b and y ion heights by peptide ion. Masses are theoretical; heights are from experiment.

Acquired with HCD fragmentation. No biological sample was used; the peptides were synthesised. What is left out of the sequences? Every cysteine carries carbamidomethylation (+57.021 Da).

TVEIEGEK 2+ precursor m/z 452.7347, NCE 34
147.113:0.26 [y1]
201.123:0.40 [b2]
276.155:0.07 [y2]
330.166:0.05 [b3]
333.177:0.41 [y3]
462.219:0.32 [y4]
575.304:0.30 [y5]
704.346:1.00 [y6]
803.415:0.08 [y7]

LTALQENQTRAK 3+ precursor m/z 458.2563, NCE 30
147.113:0.06 [y1]
215.139:0.22 [b2]
218.150:0.05 [y2]
286.176:0.06 [b3]
359.204:0.02 [y6++]
374.251:0.05 [y3]
423.725:0.02 [y7++]
475.299:0.15 [y4]
487.754:0.22 [y8++]
544.296:0.48 [y9++]
579.815:1.00 [y10++]
603.357:0.11 [y5]
630.339:0.87 [y11++]
717.400:0.24 [y6]
846.443:0.33 [y7]
974.501:0.26 [y8]
1087.585:0.06 [y9]

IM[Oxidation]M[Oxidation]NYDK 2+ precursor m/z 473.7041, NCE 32
147.113:1.00 [y1]
261.127:0.24 [b2]
262.140:0.54 [y2]
417.162:0.13 [y6++]
425.203:0.15 [y3]
539.246:0.15 [y4]
686.281:0.49 [y5]
833.317:0.98 [y6]

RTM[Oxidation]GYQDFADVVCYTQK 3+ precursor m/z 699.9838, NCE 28
147.113:0.12 [y1]
275.171:0.08 [y2]
313.142:0.05 [b5++]
350.160:0.04 [y5++]
376.219:0.21 [y3]
377.171:0.07 [b6++]
399.694:0.08 [y6++]
405.191:0.08 [b3]
434.685:0.27 [b7++]
462.213:0.07 [b4]
508.219:0.20 [b8++]
539.282:0.21 [y4]
542.261:0.01 [y9++]
543.737:0.19 [b9++]
601.251:0.23 [b10++]
625.276:0.27 [b5]
650.785:0.09 [b11++]
699.313:0.88 [y5]
753.335:0.25 [b6]
798.381:1.00 [y6]
868.362:0.89 [b7]
897.450:0.29 [y7]
1012.477:0.59 [y8]
1015.430:0.20 [b8]
1083.514:0.33 [y9]
1086.467:0.13 [b9]
1201.494:0.46 [b10]
1230.582:0.05 [y10]
1300.563:0.12 [b11]
1345.609:0.02 [y11]
1399.631:0.02 [b12]

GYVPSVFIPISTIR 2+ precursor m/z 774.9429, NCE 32
175.119:0.05 [y1]
221.092:0.31 [b2]
288.203:0.01 [y2]
320.160:0.33 [b3]
389.251:0.01 [y3]
400.255:0.01 [y7++]
417.213:0.01 [b4]
476.283:0.02 [y4]
504.245:0.02 [b5]
589.367:0.02 [y5]
603.314:0.01 [b6]
615.366:0.13 [y11++]
664.900:0.02 [y12++]
686.420:1.00 [y6]
750.382:0.01 [b7]
799.504:0.21 [y7]
946.572:0.46 [y8]
1045.641:0.12 [y9]
1132.672:0.13 [y10]
1229.725:0.54 [y11]

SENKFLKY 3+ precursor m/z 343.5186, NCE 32
182.081:0.97 [y1]
217.082:0.29 [b2]
310.176:1.00 [y2]
349.715:0.07 [y5++]
406.737:0.06 [y6++]
423.260:0.23 [y3]
570.329:0.23 [y4]
606.288:0.08 [b5]
698.424:0.11 [y5]

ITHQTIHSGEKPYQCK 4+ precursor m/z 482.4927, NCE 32
147.113:0.23 [y1]
215.139:0.25 [b2]
307.143:0.34 [y2]
348.163:0.41 [y5++]
352.198:0.11 [b3]
411.861:0.22 [y10+++]
435.202:0.24 [y3]
480.257:0.14 [b4]
483.238:0.83 [y12+++]
505.242:0.10 [y8++]
525.924:0.11 [y13+++]
548.758:0.75 [y9++]
571.611:1.00 [y14+++]
581.304:0.18 [b5]
598.265:0.24 [y4]
605.293:0.60 [y15+++]
617.288:0.25 [y10++]
695.318:0.75 [y5]
724.354:0.16 [y12++]
788.383:0.18 [y13++]
823.413:0.11 [y6]
1096.509:0.16 [y9]

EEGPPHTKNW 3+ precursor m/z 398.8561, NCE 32
205.097:0.40 [y1]
259.092:0.04 [b2]
319.140:0.33 [y2]
343.174:0.29 [y5++]
391.701:0.58 [y6++]
440.227:0.41 [y7++]
447.235:0.25 [y3]
468.738:0.25 [y8++]
548.283:0.37 [y4]
685.342:0.39 [y5]
782.394:1.00 [y6]
879.447:0.03 [y7]